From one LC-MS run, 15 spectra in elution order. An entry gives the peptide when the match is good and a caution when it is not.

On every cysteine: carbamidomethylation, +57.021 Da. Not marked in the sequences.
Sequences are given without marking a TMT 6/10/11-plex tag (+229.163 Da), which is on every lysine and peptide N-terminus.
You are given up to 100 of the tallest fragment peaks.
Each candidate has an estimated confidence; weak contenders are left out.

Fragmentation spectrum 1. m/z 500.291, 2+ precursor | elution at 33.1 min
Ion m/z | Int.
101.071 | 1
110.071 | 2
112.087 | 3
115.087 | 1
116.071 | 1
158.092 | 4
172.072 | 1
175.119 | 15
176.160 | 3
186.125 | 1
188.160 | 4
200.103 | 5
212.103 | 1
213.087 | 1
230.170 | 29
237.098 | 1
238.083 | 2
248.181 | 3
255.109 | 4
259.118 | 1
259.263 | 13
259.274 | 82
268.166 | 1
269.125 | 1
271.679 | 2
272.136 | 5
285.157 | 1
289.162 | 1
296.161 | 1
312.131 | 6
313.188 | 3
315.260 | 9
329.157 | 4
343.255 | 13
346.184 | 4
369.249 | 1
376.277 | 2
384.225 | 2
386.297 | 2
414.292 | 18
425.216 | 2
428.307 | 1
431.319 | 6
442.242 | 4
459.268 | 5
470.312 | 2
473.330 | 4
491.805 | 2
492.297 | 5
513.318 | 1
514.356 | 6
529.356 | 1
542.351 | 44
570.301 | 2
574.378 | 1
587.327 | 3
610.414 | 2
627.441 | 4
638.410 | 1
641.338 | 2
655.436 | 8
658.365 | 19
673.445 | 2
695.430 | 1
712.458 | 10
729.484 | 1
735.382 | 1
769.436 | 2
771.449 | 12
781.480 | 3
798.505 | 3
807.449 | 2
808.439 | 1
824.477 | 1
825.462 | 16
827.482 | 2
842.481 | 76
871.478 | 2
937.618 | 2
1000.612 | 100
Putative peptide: no confident match

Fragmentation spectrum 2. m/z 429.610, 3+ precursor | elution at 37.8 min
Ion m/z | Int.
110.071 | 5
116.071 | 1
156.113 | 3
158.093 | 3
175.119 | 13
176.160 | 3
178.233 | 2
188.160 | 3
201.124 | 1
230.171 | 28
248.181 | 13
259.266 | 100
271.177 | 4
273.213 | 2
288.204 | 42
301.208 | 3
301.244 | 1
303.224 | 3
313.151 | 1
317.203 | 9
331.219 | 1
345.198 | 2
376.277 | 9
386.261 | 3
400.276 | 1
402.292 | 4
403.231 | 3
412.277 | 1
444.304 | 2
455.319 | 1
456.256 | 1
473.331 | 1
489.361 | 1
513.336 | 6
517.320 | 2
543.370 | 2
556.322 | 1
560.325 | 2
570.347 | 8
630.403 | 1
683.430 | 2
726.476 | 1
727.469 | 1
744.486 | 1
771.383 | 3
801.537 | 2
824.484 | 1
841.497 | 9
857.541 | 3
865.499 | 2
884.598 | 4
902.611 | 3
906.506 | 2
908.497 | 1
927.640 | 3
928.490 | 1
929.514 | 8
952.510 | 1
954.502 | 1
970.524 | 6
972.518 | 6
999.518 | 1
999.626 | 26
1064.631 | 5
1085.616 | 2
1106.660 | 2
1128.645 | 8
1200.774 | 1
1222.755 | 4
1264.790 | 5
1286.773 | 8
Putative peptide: SIPKDLR - 0.80 or another sequence or form - 0.20
Peak identities:
  158.09 y_1-17
  175.12 y_1
  230.17 cleaved tag
  271.18 y_2-17
  288.20 y_2
  317.20 b_1
  402.29 a_2
  403.23 y_3
  412.28 b_2-18
  570.35 internal-PKD
  683.43 internal-IPKD
  857.54 y_5
  884.60 b_4
  999.63 b_5

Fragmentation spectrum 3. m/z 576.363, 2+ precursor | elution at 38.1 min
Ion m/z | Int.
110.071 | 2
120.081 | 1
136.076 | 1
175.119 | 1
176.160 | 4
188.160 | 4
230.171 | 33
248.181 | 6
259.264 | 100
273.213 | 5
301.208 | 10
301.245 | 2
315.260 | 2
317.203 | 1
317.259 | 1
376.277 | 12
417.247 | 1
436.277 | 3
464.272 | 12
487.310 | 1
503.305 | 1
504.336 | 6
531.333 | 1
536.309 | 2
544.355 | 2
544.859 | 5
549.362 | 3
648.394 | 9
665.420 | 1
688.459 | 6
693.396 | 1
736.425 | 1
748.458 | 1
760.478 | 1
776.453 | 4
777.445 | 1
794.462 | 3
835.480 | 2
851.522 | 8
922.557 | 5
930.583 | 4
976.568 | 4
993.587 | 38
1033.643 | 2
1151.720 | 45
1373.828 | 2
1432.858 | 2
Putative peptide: no confident match

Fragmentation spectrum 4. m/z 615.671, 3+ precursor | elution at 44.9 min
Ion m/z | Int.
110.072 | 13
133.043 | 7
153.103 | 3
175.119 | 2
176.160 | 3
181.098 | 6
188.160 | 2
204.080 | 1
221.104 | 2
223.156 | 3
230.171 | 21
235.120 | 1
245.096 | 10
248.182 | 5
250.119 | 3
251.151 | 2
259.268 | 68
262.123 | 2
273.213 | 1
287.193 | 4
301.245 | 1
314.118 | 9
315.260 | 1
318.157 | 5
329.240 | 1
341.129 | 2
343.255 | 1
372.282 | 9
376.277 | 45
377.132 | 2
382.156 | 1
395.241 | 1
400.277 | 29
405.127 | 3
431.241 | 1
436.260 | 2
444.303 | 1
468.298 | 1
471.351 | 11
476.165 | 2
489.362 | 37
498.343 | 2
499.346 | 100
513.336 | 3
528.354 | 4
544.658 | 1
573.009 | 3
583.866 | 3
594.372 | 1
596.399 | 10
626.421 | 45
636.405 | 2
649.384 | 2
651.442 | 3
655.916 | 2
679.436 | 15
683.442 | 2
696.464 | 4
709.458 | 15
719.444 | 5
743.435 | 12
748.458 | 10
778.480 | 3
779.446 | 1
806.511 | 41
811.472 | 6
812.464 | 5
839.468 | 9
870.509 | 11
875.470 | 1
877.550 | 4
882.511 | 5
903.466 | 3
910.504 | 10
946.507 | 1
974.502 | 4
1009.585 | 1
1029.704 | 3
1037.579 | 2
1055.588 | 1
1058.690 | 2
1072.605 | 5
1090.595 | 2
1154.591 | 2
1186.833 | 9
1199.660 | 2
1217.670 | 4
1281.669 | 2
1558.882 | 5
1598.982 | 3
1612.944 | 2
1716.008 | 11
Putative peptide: none found
Seems to contain ions of: GIVPM(ox)CAPM(ox)HIK (3+, m/z 615.34): y_1 376.28, b_2 400.28, y_2 489.36, b_3 499.35, b_4 596.40, y_3 626.42, b_5 743.44, y_5 870.51, b_6 903.47, b_7 974.50

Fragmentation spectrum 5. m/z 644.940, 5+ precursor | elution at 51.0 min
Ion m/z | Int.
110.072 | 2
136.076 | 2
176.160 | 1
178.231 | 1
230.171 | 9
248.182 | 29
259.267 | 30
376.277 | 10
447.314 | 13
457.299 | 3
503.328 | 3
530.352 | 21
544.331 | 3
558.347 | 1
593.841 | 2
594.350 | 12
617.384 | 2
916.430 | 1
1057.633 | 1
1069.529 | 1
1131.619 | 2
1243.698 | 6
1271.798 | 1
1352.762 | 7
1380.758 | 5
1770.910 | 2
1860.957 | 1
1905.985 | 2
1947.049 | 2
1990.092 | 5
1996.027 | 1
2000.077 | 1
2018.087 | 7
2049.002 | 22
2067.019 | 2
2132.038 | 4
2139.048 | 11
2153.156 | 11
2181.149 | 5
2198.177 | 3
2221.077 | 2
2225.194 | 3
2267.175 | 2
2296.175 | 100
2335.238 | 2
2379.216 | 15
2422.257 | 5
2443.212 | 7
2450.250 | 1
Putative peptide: not identified

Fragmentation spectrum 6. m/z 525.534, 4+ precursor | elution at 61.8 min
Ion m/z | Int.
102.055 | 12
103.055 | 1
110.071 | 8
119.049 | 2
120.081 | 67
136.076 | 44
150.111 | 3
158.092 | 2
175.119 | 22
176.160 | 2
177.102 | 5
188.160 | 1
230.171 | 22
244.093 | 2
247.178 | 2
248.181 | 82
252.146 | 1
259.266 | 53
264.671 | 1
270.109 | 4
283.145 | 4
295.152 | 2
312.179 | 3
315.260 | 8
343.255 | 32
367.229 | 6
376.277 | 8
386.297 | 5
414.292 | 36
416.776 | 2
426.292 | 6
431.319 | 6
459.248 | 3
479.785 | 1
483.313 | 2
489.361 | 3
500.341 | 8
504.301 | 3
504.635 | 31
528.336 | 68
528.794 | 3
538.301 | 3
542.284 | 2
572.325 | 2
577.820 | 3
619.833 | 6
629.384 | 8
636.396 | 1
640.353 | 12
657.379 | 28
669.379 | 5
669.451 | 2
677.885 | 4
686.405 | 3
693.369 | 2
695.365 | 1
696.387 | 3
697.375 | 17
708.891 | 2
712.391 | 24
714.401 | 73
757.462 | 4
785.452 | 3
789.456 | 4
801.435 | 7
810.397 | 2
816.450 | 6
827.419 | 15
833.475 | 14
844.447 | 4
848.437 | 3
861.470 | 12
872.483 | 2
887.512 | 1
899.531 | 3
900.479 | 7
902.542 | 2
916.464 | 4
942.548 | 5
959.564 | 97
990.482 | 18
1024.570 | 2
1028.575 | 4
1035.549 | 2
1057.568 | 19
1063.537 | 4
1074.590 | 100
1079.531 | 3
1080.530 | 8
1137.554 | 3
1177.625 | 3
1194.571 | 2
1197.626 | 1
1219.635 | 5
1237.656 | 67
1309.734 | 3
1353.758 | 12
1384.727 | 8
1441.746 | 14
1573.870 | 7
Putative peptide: none found

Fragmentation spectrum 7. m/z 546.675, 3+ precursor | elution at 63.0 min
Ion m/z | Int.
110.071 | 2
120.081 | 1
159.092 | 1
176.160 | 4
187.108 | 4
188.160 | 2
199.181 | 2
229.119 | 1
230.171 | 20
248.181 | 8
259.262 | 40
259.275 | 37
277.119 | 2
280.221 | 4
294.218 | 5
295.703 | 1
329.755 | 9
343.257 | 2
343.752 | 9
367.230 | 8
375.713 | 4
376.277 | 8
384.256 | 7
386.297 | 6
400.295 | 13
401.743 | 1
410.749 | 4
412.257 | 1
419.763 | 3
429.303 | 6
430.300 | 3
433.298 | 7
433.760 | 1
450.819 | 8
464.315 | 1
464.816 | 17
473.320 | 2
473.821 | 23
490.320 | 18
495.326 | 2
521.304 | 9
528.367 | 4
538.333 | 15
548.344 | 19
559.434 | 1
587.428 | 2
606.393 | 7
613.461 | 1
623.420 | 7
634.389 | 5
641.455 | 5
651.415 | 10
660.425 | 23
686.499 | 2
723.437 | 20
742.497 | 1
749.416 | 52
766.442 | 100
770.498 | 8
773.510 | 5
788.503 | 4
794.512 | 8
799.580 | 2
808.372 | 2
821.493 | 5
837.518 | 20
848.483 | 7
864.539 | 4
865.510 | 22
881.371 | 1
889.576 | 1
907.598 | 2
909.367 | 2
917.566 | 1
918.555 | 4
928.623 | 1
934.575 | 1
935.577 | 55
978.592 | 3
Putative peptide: unassigned

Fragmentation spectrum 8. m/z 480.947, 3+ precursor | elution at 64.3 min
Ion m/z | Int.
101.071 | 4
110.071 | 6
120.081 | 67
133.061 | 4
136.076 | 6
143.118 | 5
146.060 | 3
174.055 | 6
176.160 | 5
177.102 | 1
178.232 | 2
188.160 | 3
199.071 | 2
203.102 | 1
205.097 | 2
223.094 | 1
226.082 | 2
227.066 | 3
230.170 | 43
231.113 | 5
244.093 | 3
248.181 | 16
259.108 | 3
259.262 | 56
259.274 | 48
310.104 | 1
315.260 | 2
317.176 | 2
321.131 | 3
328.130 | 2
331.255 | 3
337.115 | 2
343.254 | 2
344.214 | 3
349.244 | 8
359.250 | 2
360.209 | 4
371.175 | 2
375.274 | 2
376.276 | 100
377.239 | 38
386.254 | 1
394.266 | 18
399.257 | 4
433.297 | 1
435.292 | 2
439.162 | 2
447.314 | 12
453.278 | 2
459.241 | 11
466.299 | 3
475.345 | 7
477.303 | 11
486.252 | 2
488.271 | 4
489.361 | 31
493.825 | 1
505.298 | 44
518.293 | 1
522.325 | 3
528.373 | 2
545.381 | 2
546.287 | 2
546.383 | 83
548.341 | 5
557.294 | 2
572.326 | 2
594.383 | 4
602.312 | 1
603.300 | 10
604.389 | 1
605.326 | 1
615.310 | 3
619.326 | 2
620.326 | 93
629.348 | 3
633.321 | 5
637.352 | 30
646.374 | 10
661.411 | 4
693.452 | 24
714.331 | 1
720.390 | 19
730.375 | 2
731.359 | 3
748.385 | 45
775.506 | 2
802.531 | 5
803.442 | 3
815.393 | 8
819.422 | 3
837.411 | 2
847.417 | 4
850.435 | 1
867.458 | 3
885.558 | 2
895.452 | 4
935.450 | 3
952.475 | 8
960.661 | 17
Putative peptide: unknown

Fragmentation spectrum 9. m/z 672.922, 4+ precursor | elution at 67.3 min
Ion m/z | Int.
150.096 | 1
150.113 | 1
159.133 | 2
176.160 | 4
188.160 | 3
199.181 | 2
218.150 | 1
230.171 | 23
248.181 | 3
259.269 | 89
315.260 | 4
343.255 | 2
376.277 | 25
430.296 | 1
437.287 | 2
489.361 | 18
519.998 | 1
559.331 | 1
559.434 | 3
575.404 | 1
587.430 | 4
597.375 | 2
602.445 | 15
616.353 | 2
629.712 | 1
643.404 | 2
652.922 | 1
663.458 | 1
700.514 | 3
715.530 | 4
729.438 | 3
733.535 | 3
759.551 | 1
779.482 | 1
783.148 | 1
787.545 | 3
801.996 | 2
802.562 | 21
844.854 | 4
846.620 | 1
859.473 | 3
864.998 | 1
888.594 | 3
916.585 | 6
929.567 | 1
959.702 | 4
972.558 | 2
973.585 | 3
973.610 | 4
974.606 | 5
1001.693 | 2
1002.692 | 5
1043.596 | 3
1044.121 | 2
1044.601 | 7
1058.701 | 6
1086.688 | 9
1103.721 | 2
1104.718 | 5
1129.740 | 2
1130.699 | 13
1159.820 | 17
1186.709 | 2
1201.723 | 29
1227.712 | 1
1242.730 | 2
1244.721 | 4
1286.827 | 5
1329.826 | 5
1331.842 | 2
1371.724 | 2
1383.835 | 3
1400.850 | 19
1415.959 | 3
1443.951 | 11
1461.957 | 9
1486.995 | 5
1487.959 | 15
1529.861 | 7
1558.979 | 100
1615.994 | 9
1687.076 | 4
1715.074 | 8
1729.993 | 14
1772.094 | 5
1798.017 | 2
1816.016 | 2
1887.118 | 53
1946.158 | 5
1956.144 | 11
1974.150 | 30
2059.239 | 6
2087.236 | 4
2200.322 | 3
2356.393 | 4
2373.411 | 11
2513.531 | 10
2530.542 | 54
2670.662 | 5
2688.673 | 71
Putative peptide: none found

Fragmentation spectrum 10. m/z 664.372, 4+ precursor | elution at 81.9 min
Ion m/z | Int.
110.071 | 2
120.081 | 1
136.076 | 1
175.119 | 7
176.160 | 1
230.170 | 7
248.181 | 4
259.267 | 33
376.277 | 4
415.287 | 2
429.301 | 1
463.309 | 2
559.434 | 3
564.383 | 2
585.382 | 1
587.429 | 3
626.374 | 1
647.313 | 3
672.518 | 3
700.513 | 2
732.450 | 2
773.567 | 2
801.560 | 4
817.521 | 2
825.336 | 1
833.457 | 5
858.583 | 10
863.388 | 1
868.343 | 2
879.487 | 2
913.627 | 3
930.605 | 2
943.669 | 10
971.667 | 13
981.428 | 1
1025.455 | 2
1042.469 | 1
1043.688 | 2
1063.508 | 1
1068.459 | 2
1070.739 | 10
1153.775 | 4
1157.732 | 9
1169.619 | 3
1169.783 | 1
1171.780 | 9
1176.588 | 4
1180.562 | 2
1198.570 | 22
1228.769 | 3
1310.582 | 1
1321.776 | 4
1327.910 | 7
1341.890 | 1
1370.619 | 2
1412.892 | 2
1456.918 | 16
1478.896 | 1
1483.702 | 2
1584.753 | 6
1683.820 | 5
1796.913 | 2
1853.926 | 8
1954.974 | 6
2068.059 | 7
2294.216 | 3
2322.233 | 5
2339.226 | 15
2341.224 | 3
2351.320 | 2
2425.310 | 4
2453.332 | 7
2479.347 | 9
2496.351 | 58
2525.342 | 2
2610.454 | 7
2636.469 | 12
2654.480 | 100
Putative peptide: not identified

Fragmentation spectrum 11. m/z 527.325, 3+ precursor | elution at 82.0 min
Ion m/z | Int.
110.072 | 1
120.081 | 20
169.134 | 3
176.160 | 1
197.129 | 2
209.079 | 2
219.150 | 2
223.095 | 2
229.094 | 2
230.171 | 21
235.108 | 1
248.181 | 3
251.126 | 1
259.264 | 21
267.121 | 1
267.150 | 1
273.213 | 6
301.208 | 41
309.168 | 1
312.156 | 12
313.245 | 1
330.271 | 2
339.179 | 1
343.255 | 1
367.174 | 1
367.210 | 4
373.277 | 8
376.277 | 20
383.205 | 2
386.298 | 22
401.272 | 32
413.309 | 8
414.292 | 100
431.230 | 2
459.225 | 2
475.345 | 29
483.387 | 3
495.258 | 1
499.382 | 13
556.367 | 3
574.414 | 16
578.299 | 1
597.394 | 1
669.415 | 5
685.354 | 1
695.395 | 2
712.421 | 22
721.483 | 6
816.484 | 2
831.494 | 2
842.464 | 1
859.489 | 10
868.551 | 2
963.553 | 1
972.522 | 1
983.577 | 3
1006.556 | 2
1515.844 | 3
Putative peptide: no reliable match

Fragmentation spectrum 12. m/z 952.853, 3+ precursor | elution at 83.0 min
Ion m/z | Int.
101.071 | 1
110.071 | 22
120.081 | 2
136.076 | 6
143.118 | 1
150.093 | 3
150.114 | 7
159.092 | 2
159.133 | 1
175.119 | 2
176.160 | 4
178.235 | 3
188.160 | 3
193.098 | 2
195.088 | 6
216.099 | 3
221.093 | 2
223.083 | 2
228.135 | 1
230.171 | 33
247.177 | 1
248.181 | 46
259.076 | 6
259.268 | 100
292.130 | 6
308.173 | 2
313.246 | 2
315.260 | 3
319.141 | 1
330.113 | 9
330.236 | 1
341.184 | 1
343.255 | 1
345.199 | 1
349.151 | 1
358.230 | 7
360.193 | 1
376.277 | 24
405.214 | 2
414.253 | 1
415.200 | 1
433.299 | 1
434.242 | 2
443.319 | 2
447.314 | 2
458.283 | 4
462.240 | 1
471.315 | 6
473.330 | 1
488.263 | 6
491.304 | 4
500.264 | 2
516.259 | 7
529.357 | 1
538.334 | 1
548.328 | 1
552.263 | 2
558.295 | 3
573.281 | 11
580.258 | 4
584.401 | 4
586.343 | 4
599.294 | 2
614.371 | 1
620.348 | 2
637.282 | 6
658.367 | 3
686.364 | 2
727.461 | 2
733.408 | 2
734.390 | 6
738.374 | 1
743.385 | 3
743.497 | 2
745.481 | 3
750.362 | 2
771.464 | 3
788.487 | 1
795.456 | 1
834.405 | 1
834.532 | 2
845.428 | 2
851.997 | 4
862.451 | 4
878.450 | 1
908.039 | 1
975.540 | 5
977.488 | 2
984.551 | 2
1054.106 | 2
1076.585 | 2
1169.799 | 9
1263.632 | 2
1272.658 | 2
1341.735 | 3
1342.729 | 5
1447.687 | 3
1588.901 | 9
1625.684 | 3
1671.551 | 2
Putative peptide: QMALHGIGYAILPSVTLQNEDK - 0.85 or another sequence or form - 0.15
Intensity explained: 24%
Bond coverage: 9 of 21
Source protein: Uncharacterized HTH-type transcriptional regulator YkuM (ykuM, O34827)
Peak identities:
  101.07 imm. Q
  110.07 imm. H
  136.08 imm. Y
  230.17 cleaved tag
  330.24 a_1
  358.23 b_1
  376.28 y_1
  434.24 b_6^2
  491.30 y_2
  620.35 y_3
  734.39 y_4
  845.43 y_5-17
  862.45 y_5
  975.54 y_6
  1076.59 y_7
  1341.74 y_10-18

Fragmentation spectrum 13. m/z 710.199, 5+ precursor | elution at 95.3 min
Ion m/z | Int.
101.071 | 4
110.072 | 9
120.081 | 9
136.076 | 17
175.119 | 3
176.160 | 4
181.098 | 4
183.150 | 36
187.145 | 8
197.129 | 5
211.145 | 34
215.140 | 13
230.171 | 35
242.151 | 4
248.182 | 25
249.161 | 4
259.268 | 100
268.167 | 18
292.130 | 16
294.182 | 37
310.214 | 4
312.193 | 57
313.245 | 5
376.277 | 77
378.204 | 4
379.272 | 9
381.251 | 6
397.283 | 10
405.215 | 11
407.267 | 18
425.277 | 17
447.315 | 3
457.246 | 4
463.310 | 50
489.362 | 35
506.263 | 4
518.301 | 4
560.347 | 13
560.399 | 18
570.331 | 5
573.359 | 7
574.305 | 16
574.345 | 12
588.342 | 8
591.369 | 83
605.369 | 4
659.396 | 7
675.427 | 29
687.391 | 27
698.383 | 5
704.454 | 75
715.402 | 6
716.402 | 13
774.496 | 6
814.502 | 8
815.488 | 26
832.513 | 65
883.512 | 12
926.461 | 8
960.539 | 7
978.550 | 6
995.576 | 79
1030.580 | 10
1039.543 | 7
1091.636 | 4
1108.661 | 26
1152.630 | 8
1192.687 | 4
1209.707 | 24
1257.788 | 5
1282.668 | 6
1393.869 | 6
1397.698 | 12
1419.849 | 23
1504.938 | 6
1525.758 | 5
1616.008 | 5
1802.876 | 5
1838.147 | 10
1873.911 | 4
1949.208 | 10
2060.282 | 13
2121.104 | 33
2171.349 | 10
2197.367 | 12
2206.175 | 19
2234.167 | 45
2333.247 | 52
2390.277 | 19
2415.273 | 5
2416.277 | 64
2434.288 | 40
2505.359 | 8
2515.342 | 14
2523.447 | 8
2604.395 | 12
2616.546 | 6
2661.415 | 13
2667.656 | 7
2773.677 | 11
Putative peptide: not identified

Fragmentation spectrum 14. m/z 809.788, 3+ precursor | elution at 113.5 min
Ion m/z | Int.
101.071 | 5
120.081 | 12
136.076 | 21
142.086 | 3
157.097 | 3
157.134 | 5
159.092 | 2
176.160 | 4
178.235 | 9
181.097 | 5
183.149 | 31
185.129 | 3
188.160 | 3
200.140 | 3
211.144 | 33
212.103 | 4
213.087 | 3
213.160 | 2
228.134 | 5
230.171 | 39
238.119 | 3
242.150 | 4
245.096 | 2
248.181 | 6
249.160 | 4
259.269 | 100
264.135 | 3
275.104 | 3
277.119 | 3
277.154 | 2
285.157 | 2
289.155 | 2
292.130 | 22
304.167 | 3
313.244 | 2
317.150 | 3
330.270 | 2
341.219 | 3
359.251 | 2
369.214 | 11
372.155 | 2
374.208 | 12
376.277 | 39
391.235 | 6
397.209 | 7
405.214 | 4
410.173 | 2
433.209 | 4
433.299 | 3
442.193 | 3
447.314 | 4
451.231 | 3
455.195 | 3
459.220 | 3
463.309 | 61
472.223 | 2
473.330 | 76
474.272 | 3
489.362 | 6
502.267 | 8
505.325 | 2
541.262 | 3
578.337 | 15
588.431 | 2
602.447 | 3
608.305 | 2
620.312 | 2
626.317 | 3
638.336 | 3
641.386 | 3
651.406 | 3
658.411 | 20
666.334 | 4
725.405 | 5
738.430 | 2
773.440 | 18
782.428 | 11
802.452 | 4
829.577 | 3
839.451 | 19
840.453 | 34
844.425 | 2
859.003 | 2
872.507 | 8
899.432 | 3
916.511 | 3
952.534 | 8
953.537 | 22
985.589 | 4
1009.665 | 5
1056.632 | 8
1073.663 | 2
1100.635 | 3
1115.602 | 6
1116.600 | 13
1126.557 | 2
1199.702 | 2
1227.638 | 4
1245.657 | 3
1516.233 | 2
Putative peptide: no peptide assigned

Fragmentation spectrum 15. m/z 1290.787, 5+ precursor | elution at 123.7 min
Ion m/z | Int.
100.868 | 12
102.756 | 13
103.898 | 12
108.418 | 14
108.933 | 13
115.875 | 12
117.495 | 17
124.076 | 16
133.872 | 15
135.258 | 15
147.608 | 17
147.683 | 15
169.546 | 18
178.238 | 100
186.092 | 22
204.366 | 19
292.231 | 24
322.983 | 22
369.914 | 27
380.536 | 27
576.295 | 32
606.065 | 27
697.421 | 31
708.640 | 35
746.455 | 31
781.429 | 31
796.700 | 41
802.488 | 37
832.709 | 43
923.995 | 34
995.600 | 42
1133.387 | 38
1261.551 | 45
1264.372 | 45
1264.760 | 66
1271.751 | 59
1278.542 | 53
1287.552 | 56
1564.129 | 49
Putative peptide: no peptide assigned

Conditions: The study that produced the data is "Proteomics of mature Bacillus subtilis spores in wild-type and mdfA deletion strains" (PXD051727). organism=Bacillus subtilis PY79. Sample conditions: strain: PY79; material: mature spores; extract: high pH reversed-phase peptide fraction; fraction: 6. For digestion, trypsin was used. Instrument for these spectra: Orbitrap Fusion.